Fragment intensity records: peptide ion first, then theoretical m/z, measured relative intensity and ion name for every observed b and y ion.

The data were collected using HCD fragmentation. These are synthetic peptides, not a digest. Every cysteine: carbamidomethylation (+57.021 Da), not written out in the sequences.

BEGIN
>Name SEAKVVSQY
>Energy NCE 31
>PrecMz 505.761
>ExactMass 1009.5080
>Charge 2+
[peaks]
* 182.081 -> 1000 y1
* 217.082 -> 800 b2
* 288.119 -> 130 b3
* 307.679 -> 30 b6^2
* 310.140 -> 40 y2
* 351.195 -> 90 b7^2
* 397.172 -> 50 y3
* 416.214 -> 170 b4
* 515.282 -> 560 b5
* 614.351 -> 610 b6
* 701.383 -> 250 b7
* 723.404 -> 80 y6
* 794.441 -> 430 y7
* 829.441 -> 170 b8
END

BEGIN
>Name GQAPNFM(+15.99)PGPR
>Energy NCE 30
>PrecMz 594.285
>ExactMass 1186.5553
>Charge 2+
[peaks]
* 186.087 -> 630 b2
* 257.124 -> 210 b3
* 272.172 -> 20 y2
* 426.246 -> 340 y4
* 466.226 -> 1000 y8^2
* 501.745 -> 250 y9^2
* 573.281 -> 100 y5
* 720.350 -> 120 y6
* 834.393 -> 140 y7
* 931.445 -> 700 y8
* 1002.483 -> 190 y9
END

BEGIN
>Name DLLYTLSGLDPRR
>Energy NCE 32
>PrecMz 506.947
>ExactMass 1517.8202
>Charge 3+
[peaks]
* 175.119 -> 280 y1
* 214.640 -> 420 y3^2
* 229.118 -> 720 b2
* 342.202 -> 130 b3
* 357.206 -> 40 y6^2
* 400.722 -> 130 y7^2
* 428.273 -> 870 y3
* 457.264 -> 200 y8^2
* 507.788 -> 870 y9^2
* 543.300 -> 30 y4
* 589.320 -> 1000 y10^2
* 645.862 -> 690 y11^2
* 656.384 -> 10 y5
* 713.405 -> 40 y6
* 800.437 -> 100 y7
* 863.451 -> 30 b8
* 913.521 -> 30 y8
* 1014.569 -> 30 y9
END

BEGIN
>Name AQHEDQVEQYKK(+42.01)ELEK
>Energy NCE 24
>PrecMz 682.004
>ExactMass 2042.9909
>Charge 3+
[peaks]
* 147.113 -> 53 y1
* 200.103 -> 160 b2
* 337.162 -> 85 b3
* 389.239 -> 11 y3
* 466.204 -> 21 b4
* 518.282 -> 21 y4
* 554.306 -> 64 y8^2
* 581.231 -> 11 b5
* 618.827 -> 11 y9^2
* 709.290 -> 43 b6
* 732.391 -> 32 y11^2
* 789.904 -> 128 y12^2
* 808.358 -> 64 b7
* 816.483 -> 32 y6
* 828.387 -> 85 b13^2
* 854.425 -> 277 y13^2
* 884.929 -> 53 b14^2
* 922.955 -> 1000 y14^2
* 937.401 -> 64 b8
* 949.450 -> 85 b15^2
* 979.546 -> 43 y7
* 1065.460 -> 11 b9
* 1107.604 -> 21 y8
* 1236.647 -> 43 y9
END

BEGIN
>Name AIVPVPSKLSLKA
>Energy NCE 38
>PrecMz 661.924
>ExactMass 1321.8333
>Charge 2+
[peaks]
* 185.128 -> 1000 b2
* 218.150 -> 80 y2
* 284.197 -> 80 b3
* 381.250 -> 40 b4
* 418.266 -> 60 y4
* 422.269 -> 280 y8^2
* 471.803 -> 20 y9^2
* 520.329 -> 40 y10^2
* 531.350 -> 60 y5
* 659.445 -> 50 y6
* 746.477 -> 50 y7
* 843.530 -> 760 y8
* 942.598 -> 50 y9
* 1039.651 -> 310 y10
* 1138.719 -> 30 y11
END

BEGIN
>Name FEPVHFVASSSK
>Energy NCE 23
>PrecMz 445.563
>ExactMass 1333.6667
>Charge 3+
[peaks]
* 277.118 -> 230 b2
* 408.209 -> 10 y4
* 431.725 -> 220 y8^2
* 479.246 -> 40 y5
* 481.259 -> 50 y9^2
* 529.785 -> 1000 y10^2
* 578.314 -> 30 y6
* 594.306 -> 30 y11^2
* 725.383 -> 40 y7
* 862.442 -> 40 y8
END

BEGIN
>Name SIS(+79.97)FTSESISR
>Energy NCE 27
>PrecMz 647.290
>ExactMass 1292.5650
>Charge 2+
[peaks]
* 175.119 -> 160 y1
* 201.123 -> 290 b2
* 262.151 -> 120 y2
* 368.122 -> 160 b3
* 375.235 -> 50 y3
* 462.267 -> 140 y4
* 591.310 -> 280 y5
* 678.342 -> 700 y6
* 779.389 -> 1000 y7
* 926.458 -> 350 y8
* 1093.456 -> 710 y9
END